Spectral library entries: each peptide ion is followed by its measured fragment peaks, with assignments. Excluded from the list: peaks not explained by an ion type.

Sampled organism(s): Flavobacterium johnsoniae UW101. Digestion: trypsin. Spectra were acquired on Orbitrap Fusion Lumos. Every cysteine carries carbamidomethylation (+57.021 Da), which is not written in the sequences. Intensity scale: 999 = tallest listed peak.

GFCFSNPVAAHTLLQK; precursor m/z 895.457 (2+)
147.1124 44 y1
177.1019 89 a2
205.0968 95 b2
257.1606 63 y2-H2O
258.1446 101 y2-NH3
275.1712 85 y2
280.1114 155 int FC-CO
308.1063 160 int FC
337.1326 57 a3
365.1277 368 b3
377.1278 75 int CFS-H2O
388.2560 81 y3
395.1380 65 int CFS
465.2820 41 int HTLL
476.2614 72 int PVAAH
501.3399 76 y4
539.3224 36 y10²⁺
539.8265 37 y10²⁺ iso1
577.3100 50 int PVAAHT
602.3870 173 y5
721.4341 33 y6-H2O
739.4463 256 y6
810.4831 179 y7
881.5208 283 y8
980.5897 93 y9
1059.6293 134 y10-H2O
1077.6412 999 y10
1174.6616 41 y11-NH3
1188.5199 39 b11
1191.6841 186 y11
1278.7163 259 y12
1425.7845 127 y13
Certainty: 0.99

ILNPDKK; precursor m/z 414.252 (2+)
88.0392 75 D immonium
129.1016 435 y1-H2O
147.1124 255 y1
199.1798 999 a2
212.1024 150 int NP
227.1747 234 b2
257.1963 160 y2-H2O
275.2071 743 y2
327.1298 159 int NPD
341.1826 214 int PDK
390.2346 249 y3
487.2875 664 y4
584.3043 229 y5-NH3
601.3286 403 y5
714.4167 344 y6
Certainty: 0.99